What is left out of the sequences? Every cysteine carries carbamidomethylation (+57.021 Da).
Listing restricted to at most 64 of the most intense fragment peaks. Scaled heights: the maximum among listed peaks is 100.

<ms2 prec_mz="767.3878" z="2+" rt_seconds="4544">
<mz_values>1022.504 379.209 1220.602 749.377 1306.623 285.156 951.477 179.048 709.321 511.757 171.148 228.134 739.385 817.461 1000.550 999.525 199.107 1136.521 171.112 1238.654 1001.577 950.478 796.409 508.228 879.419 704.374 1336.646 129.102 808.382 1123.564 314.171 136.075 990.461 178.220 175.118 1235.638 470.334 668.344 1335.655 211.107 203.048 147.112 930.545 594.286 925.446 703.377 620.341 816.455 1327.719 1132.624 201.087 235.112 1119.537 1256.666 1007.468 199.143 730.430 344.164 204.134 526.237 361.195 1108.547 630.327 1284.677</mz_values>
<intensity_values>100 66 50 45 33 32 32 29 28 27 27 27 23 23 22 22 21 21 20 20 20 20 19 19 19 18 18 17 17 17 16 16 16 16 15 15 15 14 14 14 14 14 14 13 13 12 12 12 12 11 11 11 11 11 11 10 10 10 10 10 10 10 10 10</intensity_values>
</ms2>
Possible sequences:
1. VVDPTPEQFQAFR [very strong]
Calculated monoisotopic mass: 1532.7623 Da | Precursor mass error: -0.8 ppm | Explained intensity: 25% | Bond coverage: 8 of 12 | Observed mass: 1532.761 Da | Residues the ladder does not order: F9-F12
Fragment matches: 171.148 -> a_2+ | 175.118 -> y_1+ | 199.143 -> b_2+ | 314.171 -> b_3+ | 511.757 -> y_8++ | 668.344 -> y_5+ | 796.409 -> y_6+ | 925.446 -> y_7+ | 1022.504 -> y_8+ | 1123.564 -> y_9+ | 1220.602 -> y_10+ | 1335.655 -> y_11+

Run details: Sample: Homo sapiens. Sample details: material: retinal pigment epithelium, organelle-enriched fraction; clinical group: no AMD (Minnesota Grading System stage 1). Proteins were proteolysed with trypsin. Mass spectrometer: Orbitrap Fusion Lumos.